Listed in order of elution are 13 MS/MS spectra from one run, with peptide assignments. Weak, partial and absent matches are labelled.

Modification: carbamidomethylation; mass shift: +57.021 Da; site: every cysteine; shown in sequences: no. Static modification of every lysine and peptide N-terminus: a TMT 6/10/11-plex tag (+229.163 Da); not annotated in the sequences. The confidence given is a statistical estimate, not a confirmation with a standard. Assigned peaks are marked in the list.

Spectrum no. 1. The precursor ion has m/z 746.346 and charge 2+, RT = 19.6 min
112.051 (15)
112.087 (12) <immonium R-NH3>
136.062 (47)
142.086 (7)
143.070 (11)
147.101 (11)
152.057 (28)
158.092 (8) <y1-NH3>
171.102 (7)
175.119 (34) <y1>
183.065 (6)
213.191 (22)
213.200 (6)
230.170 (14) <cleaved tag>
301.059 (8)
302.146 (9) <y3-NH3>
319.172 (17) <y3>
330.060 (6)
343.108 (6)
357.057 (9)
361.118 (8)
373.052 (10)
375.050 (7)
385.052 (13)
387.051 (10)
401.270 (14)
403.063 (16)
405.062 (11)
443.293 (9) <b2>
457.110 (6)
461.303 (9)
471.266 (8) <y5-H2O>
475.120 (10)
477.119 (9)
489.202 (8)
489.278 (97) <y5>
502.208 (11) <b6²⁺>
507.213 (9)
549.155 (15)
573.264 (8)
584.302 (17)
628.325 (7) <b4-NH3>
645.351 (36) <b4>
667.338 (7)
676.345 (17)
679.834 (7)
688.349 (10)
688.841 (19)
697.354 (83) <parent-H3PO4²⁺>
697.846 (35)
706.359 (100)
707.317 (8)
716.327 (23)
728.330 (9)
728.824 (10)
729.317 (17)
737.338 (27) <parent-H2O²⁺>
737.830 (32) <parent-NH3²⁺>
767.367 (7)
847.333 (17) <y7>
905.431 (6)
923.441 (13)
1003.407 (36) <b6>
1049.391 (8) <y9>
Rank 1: GRSDY(ph)DGIGSR - confident, 98%
Calculated mass: 1490.6718 Da
Share of listed intensity explained: 41%

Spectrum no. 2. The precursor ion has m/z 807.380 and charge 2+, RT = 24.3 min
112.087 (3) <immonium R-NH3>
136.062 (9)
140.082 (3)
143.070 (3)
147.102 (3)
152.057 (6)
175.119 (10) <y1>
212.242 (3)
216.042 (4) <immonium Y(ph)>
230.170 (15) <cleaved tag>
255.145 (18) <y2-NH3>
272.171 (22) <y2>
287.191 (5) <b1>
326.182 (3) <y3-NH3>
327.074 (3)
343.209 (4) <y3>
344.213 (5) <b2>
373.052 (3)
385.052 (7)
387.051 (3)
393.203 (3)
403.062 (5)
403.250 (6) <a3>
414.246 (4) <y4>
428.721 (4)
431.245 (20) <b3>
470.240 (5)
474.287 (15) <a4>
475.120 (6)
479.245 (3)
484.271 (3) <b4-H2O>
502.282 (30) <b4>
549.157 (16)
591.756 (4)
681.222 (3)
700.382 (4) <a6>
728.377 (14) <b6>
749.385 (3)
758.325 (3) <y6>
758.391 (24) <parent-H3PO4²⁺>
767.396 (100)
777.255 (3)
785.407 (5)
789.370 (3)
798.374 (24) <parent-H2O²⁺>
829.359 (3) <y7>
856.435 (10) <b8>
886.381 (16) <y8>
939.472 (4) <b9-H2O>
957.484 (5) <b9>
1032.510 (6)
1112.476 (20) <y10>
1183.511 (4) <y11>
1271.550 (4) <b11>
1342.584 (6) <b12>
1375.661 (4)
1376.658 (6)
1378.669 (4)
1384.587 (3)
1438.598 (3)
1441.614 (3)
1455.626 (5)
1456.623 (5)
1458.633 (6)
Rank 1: GGSAPEGATY(ph)AAPR - confident, 99%
Calculated mass: 1612.7449 Da
Share of listed intensity explained: 55%

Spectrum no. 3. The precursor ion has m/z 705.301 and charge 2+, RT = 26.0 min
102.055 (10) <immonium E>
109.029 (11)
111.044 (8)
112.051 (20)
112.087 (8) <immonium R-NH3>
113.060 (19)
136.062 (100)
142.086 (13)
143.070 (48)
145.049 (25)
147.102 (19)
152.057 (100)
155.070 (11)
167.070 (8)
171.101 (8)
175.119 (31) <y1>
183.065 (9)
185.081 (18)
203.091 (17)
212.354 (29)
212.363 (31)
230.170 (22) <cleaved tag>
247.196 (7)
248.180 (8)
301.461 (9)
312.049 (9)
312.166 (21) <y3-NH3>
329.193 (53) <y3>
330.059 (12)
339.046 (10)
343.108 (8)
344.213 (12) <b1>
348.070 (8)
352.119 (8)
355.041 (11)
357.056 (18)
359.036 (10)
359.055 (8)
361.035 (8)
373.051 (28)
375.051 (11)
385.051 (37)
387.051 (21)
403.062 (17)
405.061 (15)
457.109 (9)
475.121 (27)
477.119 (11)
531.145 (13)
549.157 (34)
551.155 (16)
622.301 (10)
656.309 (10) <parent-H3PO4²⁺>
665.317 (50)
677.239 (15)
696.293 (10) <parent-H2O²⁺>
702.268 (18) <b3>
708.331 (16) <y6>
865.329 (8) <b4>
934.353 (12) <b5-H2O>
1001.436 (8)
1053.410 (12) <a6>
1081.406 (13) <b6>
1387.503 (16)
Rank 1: NY(ph)DYSEPGR - confident, 98%
Calculated mass: 1408.5863 Da
Share of listed intensity explained: 21%

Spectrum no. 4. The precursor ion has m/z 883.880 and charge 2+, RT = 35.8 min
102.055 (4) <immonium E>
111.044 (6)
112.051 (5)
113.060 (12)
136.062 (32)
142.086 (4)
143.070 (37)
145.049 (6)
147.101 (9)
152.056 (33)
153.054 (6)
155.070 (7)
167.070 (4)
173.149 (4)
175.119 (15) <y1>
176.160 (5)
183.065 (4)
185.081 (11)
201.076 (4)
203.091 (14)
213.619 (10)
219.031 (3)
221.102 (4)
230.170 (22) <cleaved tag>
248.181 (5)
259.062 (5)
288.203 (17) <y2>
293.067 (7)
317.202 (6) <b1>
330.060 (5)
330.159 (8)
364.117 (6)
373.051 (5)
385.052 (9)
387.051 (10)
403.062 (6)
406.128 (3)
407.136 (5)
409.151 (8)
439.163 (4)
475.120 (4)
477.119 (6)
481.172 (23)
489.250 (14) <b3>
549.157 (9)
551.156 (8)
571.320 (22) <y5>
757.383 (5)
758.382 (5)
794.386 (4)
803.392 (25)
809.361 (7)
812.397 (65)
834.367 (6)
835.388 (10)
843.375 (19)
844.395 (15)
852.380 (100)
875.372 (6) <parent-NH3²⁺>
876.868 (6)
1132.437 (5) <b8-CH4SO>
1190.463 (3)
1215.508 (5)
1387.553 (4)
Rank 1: SGDY(ph)STM(ox)EGPELR - leaning, 75%; else SGDYS(ph)TM(ox)EGPELR - doubtful, 10%
Too few site-determining ions to place the modification firmly.

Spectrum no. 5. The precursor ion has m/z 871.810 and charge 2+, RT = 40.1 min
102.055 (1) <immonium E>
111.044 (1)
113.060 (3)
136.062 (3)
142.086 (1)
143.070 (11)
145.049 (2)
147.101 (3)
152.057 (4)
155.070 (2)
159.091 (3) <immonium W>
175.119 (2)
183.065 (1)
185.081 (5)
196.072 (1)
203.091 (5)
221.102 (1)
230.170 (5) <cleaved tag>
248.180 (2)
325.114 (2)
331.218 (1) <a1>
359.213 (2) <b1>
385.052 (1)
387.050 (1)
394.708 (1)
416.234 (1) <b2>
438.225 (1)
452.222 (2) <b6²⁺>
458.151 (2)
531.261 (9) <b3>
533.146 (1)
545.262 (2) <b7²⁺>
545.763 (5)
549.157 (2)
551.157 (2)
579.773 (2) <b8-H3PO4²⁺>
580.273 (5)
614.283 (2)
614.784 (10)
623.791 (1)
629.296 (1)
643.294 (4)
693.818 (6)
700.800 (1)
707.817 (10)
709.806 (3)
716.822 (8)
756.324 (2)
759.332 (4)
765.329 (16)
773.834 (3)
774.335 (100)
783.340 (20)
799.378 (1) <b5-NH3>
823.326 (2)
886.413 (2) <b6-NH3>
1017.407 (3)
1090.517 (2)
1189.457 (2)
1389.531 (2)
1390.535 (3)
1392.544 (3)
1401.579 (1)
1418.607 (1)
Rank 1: EGDRESWS(ph)S(ph)GED - fairly confident, 90%
Calculated mass: 1741.6073 Da
Share of listed intensity explained: 10%

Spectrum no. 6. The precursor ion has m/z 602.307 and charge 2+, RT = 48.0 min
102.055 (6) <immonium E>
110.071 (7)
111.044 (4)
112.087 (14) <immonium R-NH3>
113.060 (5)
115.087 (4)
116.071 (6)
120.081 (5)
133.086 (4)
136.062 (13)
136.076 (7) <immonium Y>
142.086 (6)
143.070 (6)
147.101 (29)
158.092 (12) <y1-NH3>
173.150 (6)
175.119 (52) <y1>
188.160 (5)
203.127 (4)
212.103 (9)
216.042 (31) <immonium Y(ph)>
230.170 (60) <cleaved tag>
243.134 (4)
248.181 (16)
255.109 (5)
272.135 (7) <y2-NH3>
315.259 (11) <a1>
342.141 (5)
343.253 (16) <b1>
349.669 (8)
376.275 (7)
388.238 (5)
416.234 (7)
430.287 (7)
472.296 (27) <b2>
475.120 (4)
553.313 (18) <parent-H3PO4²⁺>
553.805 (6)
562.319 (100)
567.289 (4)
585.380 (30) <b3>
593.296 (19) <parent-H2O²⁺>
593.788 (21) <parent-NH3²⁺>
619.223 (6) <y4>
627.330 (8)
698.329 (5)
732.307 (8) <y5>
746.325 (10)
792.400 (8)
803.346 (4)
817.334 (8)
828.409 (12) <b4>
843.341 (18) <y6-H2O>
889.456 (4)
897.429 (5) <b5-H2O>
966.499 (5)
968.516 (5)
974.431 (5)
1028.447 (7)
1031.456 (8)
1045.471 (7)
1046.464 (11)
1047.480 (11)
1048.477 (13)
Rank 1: LELY(ph)SNR - fairly confident, 90%
Calculated mass: 1202.5899 Da
Share of listed intensity explained: 48%

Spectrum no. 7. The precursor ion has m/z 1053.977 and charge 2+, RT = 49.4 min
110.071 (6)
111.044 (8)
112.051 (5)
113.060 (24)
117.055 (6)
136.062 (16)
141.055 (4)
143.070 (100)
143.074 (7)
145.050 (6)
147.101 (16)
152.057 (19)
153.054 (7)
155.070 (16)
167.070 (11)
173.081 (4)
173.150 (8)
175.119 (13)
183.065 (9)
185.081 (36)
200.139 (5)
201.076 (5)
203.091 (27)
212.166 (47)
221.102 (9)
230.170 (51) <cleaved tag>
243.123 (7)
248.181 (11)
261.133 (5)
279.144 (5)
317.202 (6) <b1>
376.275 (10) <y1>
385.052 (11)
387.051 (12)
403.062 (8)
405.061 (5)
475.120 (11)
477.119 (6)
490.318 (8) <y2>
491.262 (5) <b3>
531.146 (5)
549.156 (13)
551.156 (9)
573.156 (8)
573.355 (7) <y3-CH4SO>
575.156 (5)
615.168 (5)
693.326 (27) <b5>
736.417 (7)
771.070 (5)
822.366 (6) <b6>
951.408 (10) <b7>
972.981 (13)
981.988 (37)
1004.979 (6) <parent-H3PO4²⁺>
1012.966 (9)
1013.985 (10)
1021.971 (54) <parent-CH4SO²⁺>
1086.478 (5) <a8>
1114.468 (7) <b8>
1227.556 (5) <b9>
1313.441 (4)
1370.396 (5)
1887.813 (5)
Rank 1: SSSSDEEYIY(ph)M(ox)NK - fairly confident, 90%
Calculated mass: 2105.9270 Da
Share of listed intensity explained: 25%

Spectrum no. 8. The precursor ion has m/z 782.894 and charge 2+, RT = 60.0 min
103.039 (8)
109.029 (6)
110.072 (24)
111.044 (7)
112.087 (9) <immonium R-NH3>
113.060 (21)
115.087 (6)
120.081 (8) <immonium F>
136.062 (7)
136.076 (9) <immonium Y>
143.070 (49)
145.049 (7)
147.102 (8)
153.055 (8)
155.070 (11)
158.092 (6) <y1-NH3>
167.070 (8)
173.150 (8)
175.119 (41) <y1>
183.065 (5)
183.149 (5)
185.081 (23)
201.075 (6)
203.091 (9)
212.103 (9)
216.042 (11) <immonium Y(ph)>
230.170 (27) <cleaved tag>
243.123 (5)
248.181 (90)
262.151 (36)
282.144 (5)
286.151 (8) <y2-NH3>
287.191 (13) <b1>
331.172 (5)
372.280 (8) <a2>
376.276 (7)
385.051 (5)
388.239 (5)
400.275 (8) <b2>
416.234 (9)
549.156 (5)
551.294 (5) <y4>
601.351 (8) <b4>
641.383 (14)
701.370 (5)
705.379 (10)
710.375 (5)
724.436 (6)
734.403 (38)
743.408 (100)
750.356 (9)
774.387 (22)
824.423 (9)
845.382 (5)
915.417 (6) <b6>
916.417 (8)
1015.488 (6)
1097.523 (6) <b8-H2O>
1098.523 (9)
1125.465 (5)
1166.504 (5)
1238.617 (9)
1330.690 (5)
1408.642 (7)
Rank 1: GLSNY(ph)AVTFQR - confident, 99%
Calculated mass: 1563.7649 Da
Share of listed intensity explained: 20%

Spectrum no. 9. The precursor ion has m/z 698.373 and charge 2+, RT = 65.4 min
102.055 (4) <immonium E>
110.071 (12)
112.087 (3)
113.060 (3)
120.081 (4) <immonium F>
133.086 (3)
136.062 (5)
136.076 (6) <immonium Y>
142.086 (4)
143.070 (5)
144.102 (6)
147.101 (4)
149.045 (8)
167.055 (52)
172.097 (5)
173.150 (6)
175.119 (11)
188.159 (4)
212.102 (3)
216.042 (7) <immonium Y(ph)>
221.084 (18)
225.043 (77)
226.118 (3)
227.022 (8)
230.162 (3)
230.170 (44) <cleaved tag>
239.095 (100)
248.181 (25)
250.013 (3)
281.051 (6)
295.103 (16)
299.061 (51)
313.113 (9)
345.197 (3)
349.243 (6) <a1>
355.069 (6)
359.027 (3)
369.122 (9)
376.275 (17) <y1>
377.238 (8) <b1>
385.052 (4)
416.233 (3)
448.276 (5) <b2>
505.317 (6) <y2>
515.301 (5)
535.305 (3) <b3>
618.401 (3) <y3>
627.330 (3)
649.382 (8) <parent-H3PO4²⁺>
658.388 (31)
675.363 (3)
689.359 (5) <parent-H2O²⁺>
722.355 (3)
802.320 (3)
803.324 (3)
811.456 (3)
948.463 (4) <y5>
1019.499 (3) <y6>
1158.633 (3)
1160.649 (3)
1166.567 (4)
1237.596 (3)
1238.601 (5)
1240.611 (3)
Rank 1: FASY(ph)IEK - fairly confident, 90%
Calculated mass: 1394.7253 Da
Share of listed intensity explained: 19%

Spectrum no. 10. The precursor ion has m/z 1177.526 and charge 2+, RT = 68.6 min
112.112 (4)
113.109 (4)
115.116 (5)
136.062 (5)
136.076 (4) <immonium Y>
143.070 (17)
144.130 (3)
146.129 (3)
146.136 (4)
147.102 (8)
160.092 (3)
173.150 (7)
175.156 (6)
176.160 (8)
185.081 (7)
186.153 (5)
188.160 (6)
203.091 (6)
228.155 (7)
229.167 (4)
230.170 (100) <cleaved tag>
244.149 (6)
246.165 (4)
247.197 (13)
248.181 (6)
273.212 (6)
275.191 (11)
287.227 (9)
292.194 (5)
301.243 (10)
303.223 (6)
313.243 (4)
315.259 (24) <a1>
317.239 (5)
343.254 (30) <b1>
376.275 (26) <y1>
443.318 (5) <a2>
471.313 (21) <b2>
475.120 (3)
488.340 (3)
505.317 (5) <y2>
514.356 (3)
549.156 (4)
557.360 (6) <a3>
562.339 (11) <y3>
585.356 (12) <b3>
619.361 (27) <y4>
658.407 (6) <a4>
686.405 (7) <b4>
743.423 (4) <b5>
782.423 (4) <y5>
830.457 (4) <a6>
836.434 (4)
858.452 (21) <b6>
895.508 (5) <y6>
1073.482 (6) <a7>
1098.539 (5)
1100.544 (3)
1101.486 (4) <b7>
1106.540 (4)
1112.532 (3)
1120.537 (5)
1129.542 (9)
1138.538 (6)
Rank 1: IQNTGDY(ph)Y(ph)DLYGGEK - confident, 99%
Calculated mass: 2353.0322 Da
Share of listed intensity explained: 57%

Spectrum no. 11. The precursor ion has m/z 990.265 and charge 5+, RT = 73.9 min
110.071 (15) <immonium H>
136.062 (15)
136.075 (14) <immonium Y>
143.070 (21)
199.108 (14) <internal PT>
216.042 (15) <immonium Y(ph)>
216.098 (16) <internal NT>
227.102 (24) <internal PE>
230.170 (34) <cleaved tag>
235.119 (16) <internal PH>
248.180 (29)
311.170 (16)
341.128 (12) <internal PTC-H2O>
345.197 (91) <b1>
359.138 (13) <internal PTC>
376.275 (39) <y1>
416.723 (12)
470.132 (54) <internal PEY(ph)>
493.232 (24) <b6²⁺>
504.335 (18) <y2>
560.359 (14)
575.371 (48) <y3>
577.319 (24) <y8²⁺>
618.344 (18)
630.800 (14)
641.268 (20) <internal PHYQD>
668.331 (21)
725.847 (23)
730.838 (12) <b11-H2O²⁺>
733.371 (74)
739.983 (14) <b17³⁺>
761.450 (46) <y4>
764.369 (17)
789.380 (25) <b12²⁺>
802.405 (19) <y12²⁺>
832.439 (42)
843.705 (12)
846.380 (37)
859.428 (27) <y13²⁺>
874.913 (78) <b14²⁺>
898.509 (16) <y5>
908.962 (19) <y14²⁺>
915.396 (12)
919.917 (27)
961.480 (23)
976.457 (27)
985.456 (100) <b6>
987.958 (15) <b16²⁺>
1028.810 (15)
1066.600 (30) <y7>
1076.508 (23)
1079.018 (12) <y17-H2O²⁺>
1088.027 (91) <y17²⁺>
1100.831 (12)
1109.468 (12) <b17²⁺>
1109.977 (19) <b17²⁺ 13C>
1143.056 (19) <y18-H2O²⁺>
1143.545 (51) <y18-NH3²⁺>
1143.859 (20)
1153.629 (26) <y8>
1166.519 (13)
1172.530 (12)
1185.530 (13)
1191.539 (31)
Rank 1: DPHYQDPHSTAVGNPEY(ph)LNTVQPTCVNSTFDSPAHWAQK - fairly confident, 85%
Calculated mass: 4946.2802 Da
Share of listed intensity explained: 65%

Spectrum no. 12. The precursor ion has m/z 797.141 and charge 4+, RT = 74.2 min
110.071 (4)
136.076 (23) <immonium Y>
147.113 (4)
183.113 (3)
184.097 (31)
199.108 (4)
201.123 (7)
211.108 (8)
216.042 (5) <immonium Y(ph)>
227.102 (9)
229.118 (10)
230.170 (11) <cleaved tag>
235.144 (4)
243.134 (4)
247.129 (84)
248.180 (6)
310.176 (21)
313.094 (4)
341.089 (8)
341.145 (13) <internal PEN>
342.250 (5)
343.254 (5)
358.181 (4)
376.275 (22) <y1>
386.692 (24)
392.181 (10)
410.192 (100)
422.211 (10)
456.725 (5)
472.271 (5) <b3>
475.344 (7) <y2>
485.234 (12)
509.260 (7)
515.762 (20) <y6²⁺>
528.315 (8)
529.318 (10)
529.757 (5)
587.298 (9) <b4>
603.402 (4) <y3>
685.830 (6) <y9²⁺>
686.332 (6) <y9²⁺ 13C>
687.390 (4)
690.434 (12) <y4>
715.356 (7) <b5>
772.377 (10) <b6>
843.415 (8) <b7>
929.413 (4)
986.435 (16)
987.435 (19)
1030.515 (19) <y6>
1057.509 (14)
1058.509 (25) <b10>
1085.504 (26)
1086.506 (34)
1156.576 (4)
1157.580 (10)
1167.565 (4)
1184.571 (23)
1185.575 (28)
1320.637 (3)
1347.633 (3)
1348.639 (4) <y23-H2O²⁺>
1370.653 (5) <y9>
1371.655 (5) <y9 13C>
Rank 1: GANDQGASGALSSDLELPENPY(ph)SQVK - fairly confident, 90%
Calculated mass: 3184.5331 Da
Share of listed intensity explained: 27%

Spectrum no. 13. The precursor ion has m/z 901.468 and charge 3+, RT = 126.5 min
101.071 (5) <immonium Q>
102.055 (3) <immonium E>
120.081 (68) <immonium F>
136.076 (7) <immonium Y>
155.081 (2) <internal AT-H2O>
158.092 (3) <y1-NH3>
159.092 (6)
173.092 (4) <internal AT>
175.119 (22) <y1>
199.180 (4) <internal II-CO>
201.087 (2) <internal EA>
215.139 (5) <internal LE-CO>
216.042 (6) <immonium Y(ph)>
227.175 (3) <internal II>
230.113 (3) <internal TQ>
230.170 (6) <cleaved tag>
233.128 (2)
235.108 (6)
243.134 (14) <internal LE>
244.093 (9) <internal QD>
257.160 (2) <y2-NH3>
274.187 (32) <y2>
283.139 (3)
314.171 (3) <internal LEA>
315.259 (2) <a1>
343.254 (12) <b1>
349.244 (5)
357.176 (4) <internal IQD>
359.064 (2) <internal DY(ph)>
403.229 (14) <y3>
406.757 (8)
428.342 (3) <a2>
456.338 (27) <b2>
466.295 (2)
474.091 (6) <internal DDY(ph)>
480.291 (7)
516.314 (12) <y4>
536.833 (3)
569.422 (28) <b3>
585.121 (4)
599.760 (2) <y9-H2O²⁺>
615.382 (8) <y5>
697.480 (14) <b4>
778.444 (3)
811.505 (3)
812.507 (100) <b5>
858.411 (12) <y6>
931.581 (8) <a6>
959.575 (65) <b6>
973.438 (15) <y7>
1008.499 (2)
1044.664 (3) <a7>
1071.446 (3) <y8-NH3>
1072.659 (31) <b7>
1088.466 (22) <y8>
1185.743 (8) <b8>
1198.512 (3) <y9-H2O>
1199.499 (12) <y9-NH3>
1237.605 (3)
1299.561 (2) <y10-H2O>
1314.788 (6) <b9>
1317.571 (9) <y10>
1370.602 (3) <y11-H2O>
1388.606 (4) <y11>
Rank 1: LIIQDFILEATQDDY(ph)VLEVR - confident, 99%
Calculated mass: 2701.3819 Da
Share of listed intensity explained: 92%

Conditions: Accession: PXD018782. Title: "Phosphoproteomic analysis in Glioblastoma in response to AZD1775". The sample was obtained from Homo sapiens. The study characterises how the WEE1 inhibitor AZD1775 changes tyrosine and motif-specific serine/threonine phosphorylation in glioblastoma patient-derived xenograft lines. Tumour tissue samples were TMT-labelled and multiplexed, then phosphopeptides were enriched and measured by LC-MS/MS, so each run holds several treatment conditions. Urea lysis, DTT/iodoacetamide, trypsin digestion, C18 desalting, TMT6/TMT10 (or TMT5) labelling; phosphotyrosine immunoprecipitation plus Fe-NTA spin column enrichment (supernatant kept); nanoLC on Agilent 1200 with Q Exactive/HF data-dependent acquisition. Sample details: strain: patient-derived xenograft line GBM84; material: glioblastoma xenograft tumour tissue; health: glioblastoma; method: TMT10plex labelling. Protein cleavage by trypsin. Peptide fragmentation: HCD.